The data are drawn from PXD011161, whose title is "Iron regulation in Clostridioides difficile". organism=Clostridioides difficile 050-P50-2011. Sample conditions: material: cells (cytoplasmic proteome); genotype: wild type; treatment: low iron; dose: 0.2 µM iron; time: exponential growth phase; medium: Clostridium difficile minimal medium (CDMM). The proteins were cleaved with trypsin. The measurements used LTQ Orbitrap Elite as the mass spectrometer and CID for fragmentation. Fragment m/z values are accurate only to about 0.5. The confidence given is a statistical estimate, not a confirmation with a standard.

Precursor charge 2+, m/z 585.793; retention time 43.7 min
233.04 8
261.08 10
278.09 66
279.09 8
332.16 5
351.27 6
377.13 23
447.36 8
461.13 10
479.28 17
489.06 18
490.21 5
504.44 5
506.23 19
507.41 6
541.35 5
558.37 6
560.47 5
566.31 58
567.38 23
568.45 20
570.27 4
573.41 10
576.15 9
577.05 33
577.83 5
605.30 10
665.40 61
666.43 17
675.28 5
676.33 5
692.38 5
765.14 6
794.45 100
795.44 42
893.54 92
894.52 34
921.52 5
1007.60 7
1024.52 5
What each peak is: 351.27 -> y3 +GFK, 479.28 -> y5 +GA, 566.31 -> y6 +S, 665.40 -> y7 +V, 794.45 -> y8 +E, 893.54 -> y9 +V, 447.36 -> y9^2, 504.44 -> y10^2 +N, 278.09 -> b2 +YN, 377.13 -> b3 +V, 506.23 -> b4 +E, 605.30 -> b5 +V, 692.38 -> b6 +S, 1024.52 -> b10, 261.08 -> b2-17, 675.28 -> b6-17, 577.05 -> precursor-18^2, 507.41 -> b4 M+1, 567.38 -> y6 M+1, 666.43 -> y7 M+1, 795.44 -> y8 M+1, 894.52 -> y9 M+1
Candidates, best first:
1. YNVEVSGAGFK	very strong, 99%
Modified residues: none | Chemical formula: C53H79N13O17 | Theoretical neutral mass: 1169.5717 Da | Explained intensity: 82% | Neutral mass: 1169.571 Da | Residues whose order the peaks leave open: G7-A8, G9-F10